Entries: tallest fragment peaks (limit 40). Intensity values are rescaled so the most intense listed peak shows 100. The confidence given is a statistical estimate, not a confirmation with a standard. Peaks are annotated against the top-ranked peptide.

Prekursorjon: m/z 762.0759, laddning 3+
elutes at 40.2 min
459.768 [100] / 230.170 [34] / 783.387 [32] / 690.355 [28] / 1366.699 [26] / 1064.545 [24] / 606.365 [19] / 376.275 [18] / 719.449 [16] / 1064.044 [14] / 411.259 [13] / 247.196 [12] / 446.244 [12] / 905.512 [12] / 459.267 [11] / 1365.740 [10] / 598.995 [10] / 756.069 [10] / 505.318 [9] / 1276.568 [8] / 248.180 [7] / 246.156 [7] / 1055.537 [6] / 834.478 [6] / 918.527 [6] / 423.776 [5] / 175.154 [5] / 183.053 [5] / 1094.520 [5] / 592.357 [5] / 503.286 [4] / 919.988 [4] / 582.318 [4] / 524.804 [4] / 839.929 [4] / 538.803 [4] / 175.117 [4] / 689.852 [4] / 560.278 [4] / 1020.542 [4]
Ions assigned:
  376.275 y1
  505.318 y2
  606.365 y3
  719.449 y4
  834.478 y5
  905.512 y6
  1020.542 y7
  1366.699 y11
  919.988 y13²⁺
  446.244 b2
  918.527 b4
  459.768 b4²⁺
  503.286 b5²⁺
  538.803 b6²⁺
  582.318 b7²⁺
  690.355 b9²⁺
  783.387 b11²⁺
  839.929 b12²⁺
  756.069 prec-H2O³⁺
  230.170 cleaved tag
Candidate: [+229.1629]-TDK[+229.1629]N[+0.9840]SASTDADITEK[+229.1629]
Conf.: 99%
Mods: a TMT 6/10/11-plex tag on the N-terminus, a TMT 6/10/11-plex tag on K3, deamidation on N4 and a TMT 6/10/11-plex tag on K15 | Chemical formula: C87[13C]12H165N20[15N]3O37 | Calculated mass: 2283.2050 Da | Precursor error: +0.4 ppm | Share of listed intensity explained: 68% | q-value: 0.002 | Protein match: 60S ribosomal protein L3 (PF3D7_1027800, Q8IJC6) | Protein's organism: Plasmodium falciparum | Observed mass: 2283.206 Da | Residues whose order the peaks leave open: T1-D2, K3-N4

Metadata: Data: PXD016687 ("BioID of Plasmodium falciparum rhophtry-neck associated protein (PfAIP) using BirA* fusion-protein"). Organism of origin: Plasmodium falciparum. Experimental condition: material: schizont-infected erythrocytes; genotype: PfAIP-2xFKBP-GFP with mCherry-FRB-BirA* ligase; extract: streptavidin enrichment of biotinylated proteins; method: TMT labelling, nanoLC-MS/MS Q Exactive Plus, positive DDA; mixed samples: rapalog-treated and untreated. Proteolysis: trypsin.